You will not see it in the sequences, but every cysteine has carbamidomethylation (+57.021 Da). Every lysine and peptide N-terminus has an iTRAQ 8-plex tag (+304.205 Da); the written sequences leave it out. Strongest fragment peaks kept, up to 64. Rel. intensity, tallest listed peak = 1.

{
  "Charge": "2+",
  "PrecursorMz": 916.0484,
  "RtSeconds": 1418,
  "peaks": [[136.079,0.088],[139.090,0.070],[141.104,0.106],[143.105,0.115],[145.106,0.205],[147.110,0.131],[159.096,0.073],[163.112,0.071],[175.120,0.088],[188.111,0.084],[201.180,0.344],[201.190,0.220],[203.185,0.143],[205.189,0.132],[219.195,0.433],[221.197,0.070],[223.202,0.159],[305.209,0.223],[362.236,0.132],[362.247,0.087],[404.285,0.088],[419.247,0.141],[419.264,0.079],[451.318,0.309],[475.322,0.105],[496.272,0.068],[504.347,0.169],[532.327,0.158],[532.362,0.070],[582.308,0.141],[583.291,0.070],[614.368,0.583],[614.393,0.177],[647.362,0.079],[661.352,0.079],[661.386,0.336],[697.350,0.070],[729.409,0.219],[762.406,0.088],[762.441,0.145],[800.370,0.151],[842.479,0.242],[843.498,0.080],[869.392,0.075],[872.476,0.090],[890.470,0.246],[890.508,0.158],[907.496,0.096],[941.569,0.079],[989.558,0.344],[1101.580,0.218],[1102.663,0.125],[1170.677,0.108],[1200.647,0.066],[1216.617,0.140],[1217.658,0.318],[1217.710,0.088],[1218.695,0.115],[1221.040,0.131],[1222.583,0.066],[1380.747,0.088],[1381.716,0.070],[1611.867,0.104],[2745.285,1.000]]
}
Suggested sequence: GGLETQVLDYK
Estimated confidence: about even
Other candidates: GGIETQVIDYK [about even]
I/L variants: identical fragment masses.
Observed mass: 1830.082 Da
Peaks accounted for (first sequence):
m/z 989.558: b7
m/z 661.386: b4
m/z 1217.658: b9
m/z 451.318: y1
m/z 842.479: y4
m/z 729.409: y3
m/z 614.393: y2
m/z 504.347: a3
m/z 762.441: b5
m/z 419.247: b2
m/z 362.236: b1
m/z 1170.677: y7
m/z 907.496: prec-NH3++
m/z 872.476: b6-H2O
m/z 136.079: immonium Y
m/z 1380.747: b10
m/z 941.569: y5
m/z 1200.647: b9-NH3

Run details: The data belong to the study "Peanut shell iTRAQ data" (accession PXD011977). This sample is of Arachis hypogaea origin. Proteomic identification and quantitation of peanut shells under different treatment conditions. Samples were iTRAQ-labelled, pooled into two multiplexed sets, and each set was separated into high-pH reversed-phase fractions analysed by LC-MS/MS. Conditions of this sample: run type: fraction series; material: shell; extract: high-pH reversed-phase peptide fraction; itraq channels: mixed treatment conditions. Proteolytic enzyme: trypsin. What were the spectra measured on? TripleTOF 5600.